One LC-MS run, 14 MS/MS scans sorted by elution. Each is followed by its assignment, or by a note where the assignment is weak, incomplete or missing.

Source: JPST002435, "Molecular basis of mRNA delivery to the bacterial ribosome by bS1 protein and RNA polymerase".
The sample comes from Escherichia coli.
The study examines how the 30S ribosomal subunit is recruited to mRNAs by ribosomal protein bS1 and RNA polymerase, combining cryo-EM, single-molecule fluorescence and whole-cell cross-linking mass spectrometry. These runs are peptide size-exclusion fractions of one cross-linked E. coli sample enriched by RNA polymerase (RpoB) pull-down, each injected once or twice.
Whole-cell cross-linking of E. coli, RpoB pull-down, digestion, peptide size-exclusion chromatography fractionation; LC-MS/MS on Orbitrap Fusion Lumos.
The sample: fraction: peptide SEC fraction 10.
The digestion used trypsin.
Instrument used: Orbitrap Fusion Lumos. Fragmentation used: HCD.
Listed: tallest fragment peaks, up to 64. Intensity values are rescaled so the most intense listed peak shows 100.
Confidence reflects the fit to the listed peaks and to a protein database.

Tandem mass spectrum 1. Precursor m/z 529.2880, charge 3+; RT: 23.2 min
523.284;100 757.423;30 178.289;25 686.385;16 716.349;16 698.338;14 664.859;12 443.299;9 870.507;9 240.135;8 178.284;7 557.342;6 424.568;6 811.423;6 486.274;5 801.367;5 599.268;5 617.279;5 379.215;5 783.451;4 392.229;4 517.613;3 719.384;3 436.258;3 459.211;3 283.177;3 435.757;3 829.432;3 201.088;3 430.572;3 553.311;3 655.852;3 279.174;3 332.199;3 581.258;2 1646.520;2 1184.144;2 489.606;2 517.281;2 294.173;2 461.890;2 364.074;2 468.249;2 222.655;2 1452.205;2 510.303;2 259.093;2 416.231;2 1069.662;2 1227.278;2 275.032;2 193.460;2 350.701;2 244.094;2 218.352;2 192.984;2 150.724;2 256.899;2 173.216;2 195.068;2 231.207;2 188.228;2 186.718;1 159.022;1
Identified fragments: y4 = 443.30, y5 +N = 557.34, y5^2 = 279.17, y6 +E = 686.39, y7 +A = 757.42, y7^2 = 379.22, y8 +I = 870.51, y8^2 = 435.76, y12^2 = 664.86, y13^3 +K = 486.27, b5 = 617.28, b6 +V = 716.35, b7 +I = 829.43, y12-H2O^2 = 655.85, b2-H2O = 240.14, b5-H2O = 599.27, b6-H2O = 698.34, b7-H2O = 811.42, p-H2O^3 = 523.28, internal AE = 201.09, internal EN = 244.09, internal EE = 259.09, internal TEEV = 459.21, y8^2 isotope = 436.26
Call: EKTEEVIAENPGK(me)K
Probability correct: 0.80
Other contenders: EKTEEVIAENPGKK(me), 0.05
These differ only in where the modification sits.

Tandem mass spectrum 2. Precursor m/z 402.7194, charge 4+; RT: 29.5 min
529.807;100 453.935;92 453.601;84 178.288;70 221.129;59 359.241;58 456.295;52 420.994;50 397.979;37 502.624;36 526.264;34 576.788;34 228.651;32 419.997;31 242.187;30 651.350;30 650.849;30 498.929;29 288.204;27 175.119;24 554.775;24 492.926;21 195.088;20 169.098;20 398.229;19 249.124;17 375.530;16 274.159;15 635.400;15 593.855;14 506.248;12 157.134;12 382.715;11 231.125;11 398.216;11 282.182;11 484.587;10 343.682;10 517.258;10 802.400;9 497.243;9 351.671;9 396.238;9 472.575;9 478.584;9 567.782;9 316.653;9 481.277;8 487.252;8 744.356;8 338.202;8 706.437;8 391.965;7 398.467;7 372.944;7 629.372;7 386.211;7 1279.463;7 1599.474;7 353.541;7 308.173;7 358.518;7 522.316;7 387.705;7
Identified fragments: y1 +R = 175.12, y2 +I = 288.20, y3 +A = 359.24, y4 +P = 456.30, y4^2 = 228.65, y11^2 = 650.85, y13^3 +GH = 498.93, b3 +IGH = 308.17, b6 +TVE(me) = 651.35, b9^2 +RED = 526.26, b10^2 +T = 576.79, b13^3 +PAI = 478.58, b9-H2O^2 = 517.26, b10-H2O^2 = 567.78, p-H2O^4 = 398.22, p-NH3^4 = 398.47, internal PAI = 282.18
Call: IGHTVE(me)REDTPAIR
Probability correct: 0.70
Other contenders: IGHTVERE(me)DTPAIR, 0.10; IGHTVER(me)EDTPAIR, 0.05
These differ only in where the modification sits.

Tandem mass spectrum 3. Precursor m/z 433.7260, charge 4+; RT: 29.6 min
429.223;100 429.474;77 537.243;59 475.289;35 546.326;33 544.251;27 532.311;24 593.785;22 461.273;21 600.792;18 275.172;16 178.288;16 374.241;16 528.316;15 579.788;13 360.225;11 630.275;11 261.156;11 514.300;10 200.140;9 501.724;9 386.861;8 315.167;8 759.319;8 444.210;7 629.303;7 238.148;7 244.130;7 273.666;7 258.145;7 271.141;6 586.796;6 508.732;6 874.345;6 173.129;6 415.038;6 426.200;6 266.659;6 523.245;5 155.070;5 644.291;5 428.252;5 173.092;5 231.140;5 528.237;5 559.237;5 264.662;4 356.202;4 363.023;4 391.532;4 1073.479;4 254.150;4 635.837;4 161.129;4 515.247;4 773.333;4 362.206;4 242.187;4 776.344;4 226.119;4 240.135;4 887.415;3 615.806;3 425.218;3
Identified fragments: no assignments
Call: not identified

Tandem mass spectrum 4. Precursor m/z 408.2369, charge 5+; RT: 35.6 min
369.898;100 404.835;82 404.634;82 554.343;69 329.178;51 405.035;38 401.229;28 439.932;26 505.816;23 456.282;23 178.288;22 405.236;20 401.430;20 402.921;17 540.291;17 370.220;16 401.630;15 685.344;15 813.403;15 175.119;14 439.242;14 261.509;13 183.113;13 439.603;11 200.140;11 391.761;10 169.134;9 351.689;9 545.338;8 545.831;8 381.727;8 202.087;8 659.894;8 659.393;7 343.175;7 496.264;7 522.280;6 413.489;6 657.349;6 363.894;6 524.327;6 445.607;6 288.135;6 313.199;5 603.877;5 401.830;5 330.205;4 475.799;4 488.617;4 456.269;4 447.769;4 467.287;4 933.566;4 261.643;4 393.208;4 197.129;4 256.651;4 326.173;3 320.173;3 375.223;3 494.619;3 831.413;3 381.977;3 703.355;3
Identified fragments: y1 +R = 175.12, y6^2 = 391.76, y6^3 = 261.51, y7^2 +E = 456.28, y8^2 +V = 505.82, y9^2 +P = 554.34, y9^3 = 369.90, y10^2 +V = 603.88, y10^3 = 402.92, y11^3 +Q = 445.61, b3 +RVG = 313.20, b4 +G = 370.22, b5 +S(-h2o) = 439.24, b6 +T = 540.29, b7 +Y = 703.36, b8 +Q = 831.41, y7-NH3^2 = 447.77, y9-H2O^2 = 545.34, y9-NH3^2 = 545.83, y11-NH3^2 = 659.39, b6-H2O = 522.28, b6-H2O^2 = 261.64, b7-H2O = 685.34, b7-H2O^2 = 343.18, b8-H2O = 813.40, p-H2O^5 = 404.63, p-NH3^5 = 404.84, internal VP-CO = 169.13, internal VP = 197.13, internal PVE = 326.17, p-NH3^5 isotope = 405.04, p-NH3^5 2nd isotope = 405.24, y11-NH3^2 isotope = 659.89
Call: RVGGS(-h2o)TYQVPVEVRPVRR
Probability correct: 0.55
Other contenders: RVGGST(-h2o)YQVPVEVRPVRR, 0.30
These differ only in where the modification sits.

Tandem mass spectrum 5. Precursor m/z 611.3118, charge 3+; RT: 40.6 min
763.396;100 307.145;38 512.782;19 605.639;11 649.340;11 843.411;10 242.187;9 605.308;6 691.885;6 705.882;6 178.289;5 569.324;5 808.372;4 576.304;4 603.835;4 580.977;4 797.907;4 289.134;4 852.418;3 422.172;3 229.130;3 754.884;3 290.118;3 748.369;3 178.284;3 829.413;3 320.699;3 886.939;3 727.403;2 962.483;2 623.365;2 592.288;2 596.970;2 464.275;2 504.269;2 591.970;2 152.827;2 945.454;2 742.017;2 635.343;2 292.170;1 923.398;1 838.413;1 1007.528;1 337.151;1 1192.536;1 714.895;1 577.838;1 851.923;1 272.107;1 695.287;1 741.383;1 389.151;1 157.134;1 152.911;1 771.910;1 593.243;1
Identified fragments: y2 +C(cam)K = 307.15, y3 +D = 422.17, y5 +C(cam)I = 695.29, y6 +L = 808.37, y7 +D = 923.40, y10 +PTA = 1192.54, y14^2 = 838.41, b5^2 = 320.70, b9^2 = 512.78, b10^2 +L = 569.32, b11^2 +C(cam) = 649.34, b12^2 +I = 705.88, b13^2 +D = 763.40, b14^2 +C(cam) = 843.41, y2-H2O = 289.13, y2-NH3 = 290.12, y14-H2O^2 = 829.41, b5-NH3 = 623.37, b9-NH3 = 1007.53, b9-NH3^2 = 504.27, b13-NH3^2 = 754.88, p-H2O^3 = 605.31, p-NH3^3 = 605.64, internal DLC(cam) = 389.15
Call: RLE(me)ARPTADLC(cam)IDC(cam)K
Probability correct: 0.55
Other contenders: RLEAR(me)PTADLC(cam)IDC(cam)K, 0.25; R(me)LEARPTADLC(cam)IDC(cam)K, 0.05
These differ only in where the modification sits.

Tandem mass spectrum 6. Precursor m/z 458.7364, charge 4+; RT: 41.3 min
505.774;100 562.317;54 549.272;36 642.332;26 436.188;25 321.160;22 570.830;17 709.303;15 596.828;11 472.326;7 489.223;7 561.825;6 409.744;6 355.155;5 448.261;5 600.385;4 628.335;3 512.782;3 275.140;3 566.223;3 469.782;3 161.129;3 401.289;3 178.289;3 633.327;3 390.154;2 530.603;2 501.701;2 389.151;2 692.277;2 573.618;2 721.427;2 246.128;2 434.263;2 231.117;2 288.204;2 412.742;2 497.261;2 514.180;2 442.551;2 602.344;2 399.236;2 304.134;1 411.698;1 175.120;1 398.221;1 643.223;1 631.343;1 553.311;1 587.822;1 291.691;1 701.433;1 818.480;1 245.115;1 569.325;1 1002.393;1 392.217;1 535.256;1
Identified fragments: y2 +C(pam)K = 321.16, y3 +D = 436.19, y4 +I = 549.27, y4^2 = 275.14, y5 +C(cam) = 709.30, y5^2 = 355.16, y6^2 +L = 411.70, b3 +RLE = 399.24, b7^2 = 412.74, b8^2 +A = 448.26, b9^2 +D = 505.77, b10^2 +L = 562.32, b11^2 +C(cam) = 642.33, y2-NH3 = 304.13, y5-NH3 = 692.28, b9-NH3^2 = 497.26, b10-H2O^2 = 553.31, b11-H2O^2 = 633.33, internal DLC(cam) = 389.15
Call: RLEARPTADLC(cam)IDC(pam)K
Probability correct: 0.75

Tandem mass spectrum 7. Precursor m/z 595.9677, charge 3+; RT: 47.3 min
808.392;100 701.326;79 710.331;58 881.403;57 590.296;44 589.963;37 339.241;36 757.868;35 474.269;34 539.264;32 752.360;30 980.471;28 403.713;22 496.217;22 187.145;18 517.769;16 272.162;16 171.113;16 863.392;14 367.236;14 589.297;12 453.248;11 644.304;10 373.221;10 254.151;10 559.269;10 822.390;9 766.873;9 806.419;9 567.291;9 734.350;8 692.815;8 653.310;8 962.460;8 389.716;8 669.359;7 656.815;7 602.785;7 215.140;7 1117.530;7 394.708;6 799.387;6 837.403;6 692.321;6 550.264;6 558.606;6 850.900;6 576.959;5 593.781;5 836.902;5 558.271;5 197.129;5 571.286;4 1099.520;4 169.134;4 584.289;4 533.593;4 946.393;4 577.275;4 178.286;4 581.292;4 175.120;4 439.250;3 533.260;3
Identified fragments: no assignments
Call: unknown

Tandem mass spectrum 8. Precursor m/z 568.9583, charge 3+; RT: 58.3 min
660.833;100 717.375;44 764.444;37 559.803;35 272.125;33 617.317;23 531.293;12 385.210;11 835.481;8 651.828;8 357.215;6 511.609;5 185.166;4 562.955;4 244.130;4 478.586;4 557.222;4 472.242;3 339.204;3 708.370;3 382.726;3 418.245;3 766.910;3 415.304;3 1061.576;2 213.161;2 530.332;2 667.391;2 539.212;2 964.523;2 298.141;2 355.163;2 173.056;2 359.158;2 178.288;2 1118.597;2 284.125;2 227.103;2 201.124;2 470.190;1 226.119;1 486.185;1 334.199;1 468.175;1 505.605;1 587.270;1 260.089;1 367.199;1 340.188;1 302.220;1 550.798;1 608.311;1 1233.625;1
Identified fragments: y2 +LR(me) = 302.22, y3 +I = 415.30, y4 +D = 530.33, y5 +H = 667.39, y5^2 = 334.20, y6 +P = 764.44, y6^2 = 382.73, y7 +A = 835.48, y7^2 = 418.25, y8 +E = 964.52, y9 +P = 1061.58, y9^2 = 531.29, y10 +G = 1118.60, y10^2 = 559.80, y11 +D = 1233.63, y11^2 = 617.32, y12^2 +S = 660.83, y13^2 +I = 717.38, y13^3 = 478.59, y14^2 +V = 766.91, y14^3 = 511.61, b2 +GD = 173.06, b3 +V = 272.13, b4 +I = 385.21, b5 +S = 472.24, b6 +D = 587.27, y10-H2O^2 = 550.80, y11-H2O^2 = 608.31, y12-H2O^2 = 651.83, y13-H2O^2 = 708.37, b4-H2O = 367.20, a3 = 244.13, a4 = 357.22, p-H2O^3 = 562.96, internal VI-CO = 185.17, internal IS = 201.12, internal VI = 213.16, internal PE = 227.10, internal SDG = 260.09, internal GPE = 284.13, internal PEA = 298.14, internal GPEA = 355.16
Call: GDVISDGPEAPHDILR(me)
Probability correct: 0.85

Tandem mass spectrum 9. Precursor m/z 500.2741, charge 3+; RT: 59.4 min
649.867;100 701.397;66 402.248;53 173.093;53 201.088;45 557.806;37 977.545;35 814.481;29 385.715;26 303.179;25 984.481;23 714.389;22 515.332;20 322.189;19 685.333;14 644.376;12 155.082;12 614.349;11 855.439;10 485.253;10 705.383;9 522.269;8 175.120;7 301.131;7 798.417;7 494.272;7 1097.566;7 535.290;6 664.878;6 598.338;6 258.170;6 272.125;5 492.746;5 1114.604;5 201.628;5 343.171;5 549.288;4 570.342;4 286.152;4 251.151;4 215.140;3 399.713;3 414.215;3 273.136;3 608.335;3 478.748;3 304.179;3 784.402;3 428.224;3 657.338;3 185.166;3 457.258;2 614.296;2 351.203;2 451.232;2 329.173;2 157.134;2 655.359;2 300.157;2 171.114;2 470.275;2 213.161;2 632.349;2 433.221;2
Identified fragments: no assignments
Call: no peptide assigned

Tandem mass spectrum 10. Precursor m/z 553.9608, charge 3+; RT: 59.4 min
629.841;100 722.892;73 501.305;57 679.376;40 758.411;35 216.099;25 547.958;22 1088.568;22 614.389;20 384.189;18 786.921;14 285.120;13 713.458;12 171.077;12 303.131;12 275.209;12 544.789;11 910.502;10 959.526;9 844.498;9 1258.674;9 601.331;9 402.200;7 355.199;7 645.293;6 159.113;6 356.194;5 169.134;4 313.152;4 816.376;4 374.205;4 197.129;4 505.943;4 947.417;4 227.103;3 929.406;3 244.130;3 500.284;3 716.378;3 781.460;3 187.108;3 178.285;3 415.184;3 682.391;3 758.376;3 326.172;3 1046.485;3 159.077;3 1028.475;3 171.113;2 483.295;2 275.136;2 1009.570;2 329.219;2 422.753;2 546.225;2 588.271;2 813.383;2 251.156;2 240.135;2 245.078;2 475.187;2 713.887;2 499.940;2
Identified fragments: no assignments
Call: unassigned

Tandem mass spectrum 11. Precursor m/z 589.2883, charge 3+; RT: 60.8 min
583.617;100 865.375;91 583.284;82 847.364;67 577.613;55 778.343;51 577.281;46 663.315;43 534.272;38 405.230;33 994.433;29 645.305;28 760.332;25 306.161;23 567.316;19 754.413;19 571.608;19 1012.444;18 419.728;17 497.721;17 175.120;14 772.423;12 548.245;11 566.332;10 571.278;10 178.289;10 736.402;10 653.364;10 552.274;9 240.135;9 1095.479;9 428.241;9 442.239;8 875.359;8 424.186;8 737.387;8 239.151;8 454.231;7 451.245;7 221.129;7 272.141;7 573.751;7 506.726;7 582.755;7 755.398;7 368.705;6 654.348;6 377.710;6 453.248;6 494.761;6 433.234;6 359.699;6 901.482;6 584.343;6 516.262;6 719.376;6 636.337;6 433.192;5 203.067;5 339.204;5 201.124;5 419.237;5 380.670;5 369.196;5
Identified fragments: y1 +R = 175.12, y2 +M = 306.16, y3 +V = 405.23, y4 +E = 534.27, y5 +E = 663.32, y6 +D = 778.34, y7 +S = 865.38, y7^2 = 433.19, y8 +F = 1012.44, y8^2 = 506.73, y9 +T(-h2o) = 1095.48, y9^2 = 548.25, b5 = 584.34, b7 +ST(-h2o) = 754.41, b7^2 = 377.71, b8 +F = 901.48, b8^2 = 451.25, b9^2 +S = 494.76, b10^2 +D = 552.27, y4-H2O = 516.26, y5-H2O = 645.31, y6-H2O = 760.33, y6-H2O^2 = 380.67, y7-H2O = 847.36, y7-H2O^2 = 424.19, y8-H2O = 994.43, y8-H2O^2 = 497.72, y10-H2O^2 = 582.76, b2-H2O = 239.15, b2-NH3 = 240.14, b3-NH3 = 339.20, b4-H2O = 453.25, b4-NH3 = 454.23, b5-H2O = 566.33, b5-NH3 = 567.32, b6-H2O = 653.36, b6-NH3 = 654.35, b7-H2O = 736.40, b7-NH3 = 737.39, b7-H2O^2 = 368.71, b7-NH3^2 = 369.20, b8-H2O^2 = 442.24, p-H2O^3 = 583.28, p-NH3^3 = 583.62, internal LS = 201.12, internal SD = 203.07
Call: QKVDLST(-h2o)FSDEEVMR
Probability correct: 0.80
Other contenders: QKVDLS(-h2o)TFSDEEVMR, 0.05
These differ only in where the modification sits.

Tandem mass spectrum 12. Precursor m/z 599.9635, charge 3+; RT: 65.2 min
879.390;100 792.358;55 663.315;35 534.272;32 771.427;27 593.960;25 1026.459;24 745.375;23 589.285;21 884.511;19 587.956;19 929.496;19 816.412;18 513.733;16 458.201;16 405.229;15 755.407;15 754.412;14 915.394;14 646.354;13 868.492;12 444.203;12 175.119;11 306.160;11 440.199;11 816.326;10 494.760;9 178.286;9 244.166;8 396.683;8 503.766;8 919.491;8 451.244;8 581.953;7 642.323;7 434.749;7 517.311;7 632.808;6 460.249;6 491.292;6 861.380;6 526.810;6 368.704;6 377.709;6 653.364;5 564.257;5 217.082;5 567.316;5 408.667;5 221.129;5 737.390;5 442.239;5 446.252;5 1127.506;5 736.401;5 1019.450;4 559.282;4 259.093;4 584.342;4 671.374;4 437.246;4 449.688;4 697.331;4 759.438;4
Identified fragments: no assignments
Call: unidentified

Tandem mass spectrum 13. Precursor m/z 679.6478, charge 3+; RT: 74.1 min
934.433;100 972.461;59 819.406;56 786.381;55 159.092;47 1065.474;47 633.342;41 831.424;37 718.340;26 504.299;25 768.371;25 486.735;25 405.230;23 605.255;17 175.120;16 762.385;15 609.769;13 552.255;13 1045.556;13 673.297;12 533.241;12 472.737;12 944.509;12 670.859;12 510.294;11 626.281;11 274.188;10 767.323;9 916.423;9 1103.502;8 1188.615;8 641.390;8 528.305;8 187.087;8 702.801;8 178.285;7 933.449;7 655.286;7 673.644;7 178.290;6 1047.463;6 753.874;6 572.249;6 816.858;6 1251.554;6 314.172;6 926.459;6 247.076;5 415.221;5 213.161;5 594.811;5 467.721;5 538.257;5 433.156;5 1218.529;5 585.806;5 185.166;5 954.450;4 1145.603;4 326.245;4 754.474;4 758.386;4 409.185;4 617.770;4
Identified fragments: y1 +R = 175.12, y2 +V = 274.19, y3 +M = 405.23, y4 +V = 504.30, y5 +E = 633.34, y6 +E = 762.39, y7 +G = 819.41, y8 +D = 934.43, y8^2 = 467.72, y9 +M = 1065.47, y9^2 = 533.24, y10 +W = 1251.55, y10^2 = 626.28, b4 = 409.19, b5 +Y = 572.25, b6 +T = 673.30, b7 +L = 786.38, b8 +W = 972.46, b8^2 = 486.74, b9 +M = 1103.50, b9^2 = 552.26, b10 +D = 1218.53, b10^2 = 609.77, b12^2 +GE = 702.80, b13^2 +E = 767.32, b14^2 +V = 816.86, y8-H2O = 916.42, y9-H2O = 1047.46, y10-NH3^2 = 617.77, b6-H2O = 655.29, b7-H2O = 768.37, b8-H2O = 954.45, a7 = 758.39, p-H2O^3 = 673.64, internal MD = 247.08, internal WMD = 433.16, imm. W = 159.09
Call: AGHE(me)YTLWMDGEEVMVR
Probability correct: 0.85

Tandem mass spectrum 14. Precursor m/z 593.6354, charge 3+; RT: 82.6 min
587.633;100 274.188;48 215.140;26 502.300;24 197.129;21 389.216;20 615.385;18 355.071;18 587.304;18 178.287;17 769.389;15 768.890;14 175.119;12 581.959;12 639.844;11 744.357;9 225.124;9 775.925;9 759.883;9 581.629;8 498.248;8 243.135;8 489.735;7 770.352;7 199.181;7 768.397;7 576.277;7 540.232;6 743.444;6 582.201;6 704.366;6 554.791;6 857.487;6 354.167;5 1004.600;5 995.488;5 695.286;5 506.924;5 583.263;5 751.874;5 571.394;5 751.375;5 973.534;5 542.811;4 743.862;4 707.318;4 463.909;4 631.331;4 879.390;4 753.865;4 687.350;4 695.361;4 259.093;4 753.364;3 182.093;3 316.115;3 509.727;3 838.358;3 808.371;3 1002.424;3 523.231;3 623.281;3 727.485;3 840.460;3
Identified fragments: y1 +R = 175.12, y2 +V = 274.19, y3 +D = 389.22, y4 +L = 502.30, y5 +I = 615.39, y6 +Q = 743.44, y7 +N = 857.49, y9^2 +IN = 542.81, y12^2 +E(al)GL = 704.37, y13^2 +E = 768.89, b2 +EI = 243.14, b5 +EE(al)G = 582.20, b6 +L = 695.29, b7 +I = 808.37, y7-NH3 = 840.46, y12-H2O^2 = 695.36, y13-H2O^2 = 759.88, b2-H2O = 225.12, b3-H2O = 354.17, a2 = 215.14, p-H2O^3 = 587.63, y13^2 isotope = 769.39
Call: EIEEGLINNQILDVR plus an aluminium ion in place of three protons (+23.958 Da), site not determined
Probability correct: 0.90